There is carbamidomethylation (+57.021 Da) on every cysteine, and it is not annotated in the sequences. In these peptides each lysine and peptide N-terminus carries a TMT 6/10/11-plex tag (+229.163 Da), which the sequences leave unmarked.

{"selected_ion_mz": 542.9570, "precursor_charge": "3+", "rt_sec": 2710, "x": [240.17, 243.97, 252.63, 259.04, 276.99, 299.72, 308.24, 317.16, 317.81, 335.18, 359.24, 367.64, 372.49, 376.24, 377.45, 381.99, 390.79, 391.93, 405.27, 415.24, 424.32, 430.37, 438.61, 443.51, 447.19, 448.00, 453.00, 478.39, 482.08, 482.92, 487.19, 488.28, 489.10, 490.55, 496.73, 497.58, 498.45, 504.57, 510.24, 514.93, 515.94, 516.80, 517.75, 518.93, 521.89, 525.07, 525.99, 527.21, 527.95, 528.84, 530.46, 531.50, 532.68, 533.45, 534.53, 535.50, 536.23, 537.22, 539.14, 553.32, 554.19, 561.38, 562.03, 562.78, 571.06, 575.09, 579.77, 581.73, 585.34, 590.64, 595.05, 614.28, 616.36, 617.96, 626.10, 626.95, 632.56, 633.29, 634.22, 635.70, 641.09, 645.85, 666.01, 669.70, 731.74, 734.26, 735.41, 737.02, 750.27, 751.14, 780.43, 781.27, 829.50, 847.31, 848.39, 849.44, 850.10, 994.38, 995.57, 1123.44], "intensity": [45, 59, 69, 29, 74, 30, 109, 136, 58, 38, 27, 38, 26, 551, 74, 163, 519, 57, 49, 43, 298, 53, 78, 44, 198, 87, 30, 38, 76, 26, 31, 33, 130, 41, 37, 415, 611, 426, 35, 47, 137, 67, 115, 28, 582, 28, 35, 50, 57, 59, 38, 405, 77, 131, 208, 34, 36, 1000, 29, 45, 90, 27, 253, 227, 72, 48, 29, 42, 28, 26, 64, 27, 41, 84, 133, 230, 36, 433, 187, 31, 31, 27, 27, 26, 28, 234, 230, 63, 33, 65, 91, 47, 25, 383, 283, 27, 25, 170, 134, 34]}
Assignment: QDFNLM[Oxidation]EQK
Chance of being right: 0.99
Modifications: oxidation on M6
Elemental formula: C65[13C]8H117N15[15N]2O22S
Monoisotopic mass: 1625.8489 Da
Intensity explained: 47%
Bonds covered: 6 of 8
Measured neutral mass: 1625.849 Da
Identified fragments: 537.22 p-H2O^3, 376.24 y1, 390.79 y4^2, 633.29 y3, 504.57 y6^2, 497.58 b6^2, 847.31 b5, 424.32 b5^2, 562.03 b7^2, 734.26 b4, 447.19 y5^2, 634.22 y3+i, 994.38 b6, 317.16 y3^2, 995.57 b6+i, 626.10 b8^2 or y8-H2O^2, 780.43 y4, 781.27 y4+i, 1123.44 b7, 487.19 y2-NH3

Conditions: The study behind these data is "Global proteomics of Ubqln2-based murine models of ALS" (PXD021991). Species listed for the study: Homo sapiens and Mus musculus. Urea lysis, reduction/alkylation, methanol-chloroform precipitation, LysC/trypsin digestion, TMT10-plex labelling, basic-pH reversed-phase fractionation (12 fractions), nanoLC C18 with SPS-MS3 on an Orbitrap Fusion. Digestion: trypsin. Fragmentation was done with CID. Expect fragment mass errors of up to 0.5 m/z.